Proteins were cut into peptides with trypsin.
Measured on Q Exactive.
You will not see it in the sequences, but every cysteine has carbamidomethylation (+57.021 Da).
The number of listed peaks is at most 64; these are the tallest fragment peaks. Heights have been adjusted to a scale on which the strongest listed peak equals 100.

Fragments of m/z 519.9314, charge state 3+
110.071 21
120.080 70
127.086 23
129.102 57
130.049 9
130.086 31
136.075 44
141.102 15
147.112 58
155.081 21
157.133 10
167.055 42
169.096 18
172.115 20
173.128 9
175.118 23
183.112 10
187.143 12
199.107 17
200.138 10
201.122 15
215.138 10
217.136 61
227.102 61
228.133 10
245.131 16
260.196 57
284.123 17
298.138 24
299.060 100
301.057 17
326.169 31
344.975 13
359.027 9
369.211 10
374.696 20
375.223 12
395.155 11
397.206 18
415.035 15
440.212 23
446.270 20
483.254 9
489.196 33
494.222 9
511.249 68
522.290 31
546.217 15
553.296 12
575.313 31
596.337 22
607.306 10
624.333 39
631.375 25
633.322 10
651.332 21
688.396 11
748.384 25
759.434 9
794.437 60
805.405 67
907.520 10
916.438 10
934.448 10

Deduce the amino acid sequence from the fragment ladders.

The precursor has m/z 519.9314 and charge 3+, which gives a neutral mass of 1556.772 Da.

y ions, from the C-terminus, starting at water plus a proton (19.018):
y1 147.112: +128.094 = K
y2 260.196: +113.084 = L/I
y3 375.223: +115.027 = D
y4 522.290: +147.067 = F
y5 651.332: +129.042 = E
y6 748.384: +97.052 = P
y7 805.405: +57.021 = G
y8 934.448: +129.043 = E
Last y ion to whole peptide (MH+): 623.33 = a gap, not read here

Reading the b ions from the N-terminus, with a proton (1.007) as the start:
b2 169.096: +168.089 = maybe A + P; order not shown
b3 298.138: +129.042 = E
b4 397.206: +99.068 = V
b5 511.249: +114.043 = N
b6 624.333: +113.084 = L/I

Result: {168.089}EVNLEGPEFDLK, incomplete where a mass is shown. Each L may be isoleucine.

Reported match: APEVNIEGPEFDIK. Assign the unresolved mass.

The gap of 168.089 is AP, calculated 168.090.
Whole peptide: calculated 1556.772 Da, measured 1556.772.

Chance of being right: 99%
What each peak is:
y1	147.112
y2	260.196
y3	375.223
y4	522.290
y5	651.332
y5^2+	326.169
y6	748.384
y6^2+	374.696
y7	805.405
y8	934.448
b2	169.096
b3	298.138
b4	397.206
b5	511.249
b6	624.333
y1-H2O	129.102
y1-NH3	130.086
y5-H2O	633.322
y8-H2O	916.438
b5-NH3	494.222
b6-NH3	607.306
a2	141.102
a4	369.211
a5	483.254
a6	596.337
int. GP-CO	127.086
int. GP	155.081
int. PE-CO	199.107
int. NI-CO	200.138
int. PE	227.102
int. NI	228.133
int. EGP	284.123
int. PEVN	440.212
int. PEFD	489.196
int. PEVNI	553.296
F immonium	120.080